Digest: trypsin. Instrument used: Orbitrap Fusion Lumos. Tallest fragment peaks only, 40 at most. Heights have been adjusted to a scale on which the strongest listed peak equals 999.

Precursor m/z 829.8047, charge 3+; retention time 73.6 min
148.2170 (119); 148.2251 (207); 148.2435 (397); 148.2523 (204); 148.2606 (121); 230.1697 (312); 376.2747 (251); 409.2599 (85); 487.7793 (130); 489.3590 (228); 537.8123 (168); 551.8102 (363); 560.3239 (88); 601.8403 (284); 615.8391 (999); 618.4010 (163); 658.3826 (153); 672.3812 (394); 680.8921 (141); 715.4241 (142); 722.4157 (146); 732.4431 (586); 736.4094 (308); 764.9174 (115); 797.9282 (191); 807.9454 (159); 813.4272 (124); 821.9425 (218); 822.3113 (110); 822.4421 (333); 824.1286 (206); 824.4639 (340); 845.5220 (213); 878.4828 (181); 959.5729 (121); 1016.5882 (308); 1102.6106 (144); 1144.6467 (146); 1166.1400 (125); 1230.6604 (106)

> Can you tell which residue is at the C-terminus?
Lysine, K.

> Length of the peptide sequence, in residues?
The peptide has 15 residues.

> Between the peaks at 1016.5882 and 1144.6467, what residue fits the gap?
Gap of 128.0585 observed, consistent with residue mass 128.0586 for glutamine (Q).

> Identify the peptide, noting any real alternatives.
{"[TMT6plex]-EK[TMT6plex]EEQQLQGNINELK[TMT6plex]": "confident"}

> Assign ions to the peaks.
230.1697 [intact tag] | 376.2747 [y1] | 487.7793 [b4(2+)] | 489.3590 [y2] | 551.8102 [b5(2+)] | 615.8391 [b6(2+)] | 618.4010 [y3] | 672.3812 [b7(2+)] | 715.4241 [y4-NH3] | 732.4431 [y4] | 736.4094 [b8(2+)] | 764.9174 [b9(2+)] | 813.4272 [b10-NH3(2+)] | 821.9425 [b10(2+)] | 822.4421 [b10(2+) 13C] | 824.1286 [precursor-NH3(3+)] | 824.4639 [precursor-NH3(3+) 13C] | 878.4828 [b11(2+)] | 959.5729 [y6] | 1016.5882 [y7] | 1102.6106 [b5] | 1144.6467 [y8] | 1230.6604 [b6]

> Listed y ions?
y1, y2, y3, y4, y6, y7 and y8.

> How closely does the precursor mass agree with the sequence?
That is an error of -1.1 ppm, since the calculated m/z is 829.8056.

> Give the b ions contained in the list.
b4, b5, b6, b7, b8, b9, b10 and b11.